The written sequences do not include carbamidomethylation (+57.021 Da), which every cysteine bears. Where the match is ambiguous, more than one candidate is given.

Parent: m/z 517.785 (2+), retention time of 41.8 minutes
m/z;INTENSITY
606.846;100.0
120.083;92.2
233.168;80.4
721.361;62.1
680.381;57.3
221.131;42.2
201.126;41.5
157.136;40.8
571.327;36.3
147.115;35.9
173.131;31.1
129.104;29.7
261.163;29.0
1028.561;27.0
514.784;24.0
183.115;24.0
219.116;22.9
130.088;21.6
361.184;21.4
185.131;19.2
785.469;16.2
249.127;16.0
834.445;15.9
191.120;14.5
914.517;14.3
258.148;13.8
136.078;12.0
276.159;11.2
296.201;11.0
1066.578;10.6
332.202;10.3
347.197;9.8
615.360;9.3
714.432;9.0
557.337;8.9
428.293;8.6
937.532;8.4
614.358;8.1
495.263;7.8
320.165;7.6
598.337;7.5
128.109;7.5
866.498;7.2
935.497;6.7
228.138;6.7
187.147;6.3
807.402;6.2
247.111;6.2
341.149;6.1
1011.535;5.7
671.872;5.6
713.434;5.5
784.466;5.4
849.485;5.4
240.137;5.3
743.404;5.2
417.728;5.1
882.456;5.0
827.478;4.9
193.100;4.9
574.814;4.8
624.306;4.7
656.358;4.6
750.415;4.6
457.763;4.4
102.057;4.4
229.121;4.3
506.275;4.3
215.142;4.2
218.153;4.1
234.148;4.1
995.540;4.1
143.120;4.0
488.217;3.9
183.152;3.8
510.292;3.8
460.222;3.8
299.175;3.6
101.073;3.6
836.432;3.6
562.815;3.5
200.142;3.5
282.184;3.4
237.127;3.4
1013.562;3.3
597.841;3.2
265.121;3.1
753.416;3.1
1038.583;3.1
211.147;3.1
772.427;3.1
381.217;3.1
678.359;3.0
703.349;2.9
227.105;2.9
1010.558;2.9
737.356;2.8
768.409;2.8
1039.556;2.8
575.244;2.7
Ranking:
* VTLPENFSK [confident]
PTMs: none
Matched intensity: 33%
Organism: Carnobacterium maltaromaticum
Measured neutral mass: 1033.555 Da
Termini: one end was not made by the enzyme
Peak assignments: imm(E) 102.06 | imm(F) 120.08 | y1-H2O 129.10 | y1-NH3 130.09 | y1 147.12 | a2 173.13 | b2-H2O 183.12 | b2 201.13 | y2 234.15 | b3-H2O 296.20 | PEN internal 341.15 | y6++ 361.18 | y3 381.22 | y7++ 417.73 | PENF internal 488.22 | y4 495.26 | y5 624.31 | y6-H2O 703.35 | y6 721.36 | y7 834.45 | y8 935.50

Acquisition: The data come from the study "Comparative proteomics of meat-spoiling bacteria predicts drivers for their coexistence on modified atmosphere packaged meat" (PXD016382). Experimental condition: material: bacterial cells; medium: meat simulation medium; time: exponential growth phase. Protease: trypsin. Spectra were acquired by HCD fragmentation; the instrument was Q Exactive HF-X.